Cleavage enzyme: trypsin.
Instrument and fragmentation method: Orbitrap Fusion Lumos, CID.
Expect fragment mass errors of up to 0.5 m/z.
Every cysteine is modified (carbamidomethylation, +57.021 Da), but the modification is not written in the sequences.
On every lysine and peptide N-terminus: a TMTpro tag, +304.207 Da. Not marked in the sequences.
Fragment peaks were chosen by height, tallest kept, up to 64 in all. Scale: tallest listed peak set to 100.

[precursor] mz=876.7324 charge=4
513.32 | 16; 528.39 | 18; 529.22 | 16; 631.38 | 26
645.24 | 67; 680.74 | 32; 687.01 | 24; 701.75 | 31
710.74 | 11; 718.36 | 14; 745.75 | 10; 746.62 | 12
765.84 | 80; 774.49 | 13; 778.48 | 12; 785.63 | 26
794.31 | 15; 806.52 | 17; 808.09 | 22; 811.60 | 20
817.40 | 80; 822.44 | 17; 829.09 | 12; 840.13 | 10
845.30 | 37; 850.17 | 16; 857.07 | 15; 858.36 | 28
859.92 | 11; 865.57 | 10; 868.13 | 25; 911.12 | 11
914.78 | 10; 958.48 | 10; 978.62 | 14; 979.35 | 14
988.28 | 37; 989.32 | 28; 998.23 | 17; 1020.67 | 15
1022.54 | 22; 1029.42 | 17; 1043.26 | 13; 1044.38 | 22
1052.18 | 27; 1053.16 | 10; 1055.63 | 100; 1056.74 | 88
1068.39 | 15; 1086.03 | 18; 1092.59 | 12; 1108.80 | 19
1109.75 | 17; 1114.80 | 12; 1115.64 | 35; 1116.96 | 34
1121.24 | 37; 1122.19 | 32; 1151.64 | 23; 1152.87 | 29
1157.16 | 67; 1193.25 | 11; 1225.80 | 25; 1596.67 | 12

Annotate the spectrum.
- 513.32: y(4)
- 528.39: b(2)-H2O or y(9)++
- 645.24: b(8)++
- 701.75: b(9)++ or y(19)+++
- 746.62: b(4)
- 765.84: b(10)++ or y(14)-H2O++
- 774.49: y(6)
- 817.40: b(19)+++
- 845.30: y(7)
- 911.12: b(22)+++
- 958.48: y(8)
- 978.62: b(14)++
- 988.28: y(18)++
- 998.23: b(24)+++
- 1022.54: b(6)
- 1043.26: y(19)-H2O++
- 1052.18: y(19)++
- 1055.63: y(9)
- 1086.03: b(16)++
- 1108.80: y(20)++
- 1121.24: b(17)++
- 1151.64: b(7)

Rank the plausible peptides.
LQSLFEEHLQGQLQTLAAHPIANFPLQR
Probability correct: 99%

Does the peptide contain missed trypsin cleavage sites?
None present.

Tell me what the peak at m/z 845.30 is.
For m/z 845.30, the assignment is y(7): the last 7 residues (ANFPLQR), charge 1+.